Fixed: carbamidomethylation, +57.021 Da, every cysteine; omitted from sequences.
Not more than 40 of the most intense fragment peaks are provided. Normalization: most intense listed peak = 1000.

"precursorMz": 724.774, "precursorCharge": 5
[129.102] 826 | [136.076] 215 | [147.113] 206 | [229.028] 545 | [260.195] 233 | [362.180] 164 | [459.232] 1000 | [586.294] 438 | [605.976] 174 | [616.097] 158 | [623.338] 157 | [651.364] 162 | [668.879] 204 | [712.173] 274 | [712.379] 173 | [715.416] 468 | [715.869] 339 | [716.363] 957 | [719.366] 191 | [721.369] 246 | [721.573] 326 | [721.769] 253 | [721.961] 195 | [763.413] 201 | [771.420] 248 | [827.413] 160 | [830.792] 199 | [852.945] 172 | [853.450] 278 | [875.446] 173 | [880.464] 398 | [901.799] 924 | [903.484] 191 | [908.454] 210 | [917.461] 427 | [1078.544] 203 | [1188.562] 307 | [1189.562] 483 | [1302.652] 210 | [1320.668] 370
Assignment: KGADRSTSQRIEVLYTPTAM(+15.99)IRPDPPHPREGQ (0.60)
Assigned peaks: 459.232: y8++ | 716.363: b7 | 901.799: b24+++ | 586.294: y5 | 917.461: y8 | 721.573: precursor-NH3^5 M+1 | 853.450: b15++ M+1 | 721.769: precursor-NH3^5 M+2 | 771.420: b14++ | 721.369: precursor-NH3^5 | 136.076: imm Y | 903.484: b16++ | 852.945: b15++ | 362.180: y6++

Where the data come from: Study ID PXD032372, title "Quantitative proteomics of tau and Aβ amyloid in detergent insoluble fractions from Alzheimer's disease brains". The sample was taken from Homo sapiens. Digestion was done with Lys-N. Which instrument and fragmentation? Orbitrap Eclipse and HCD.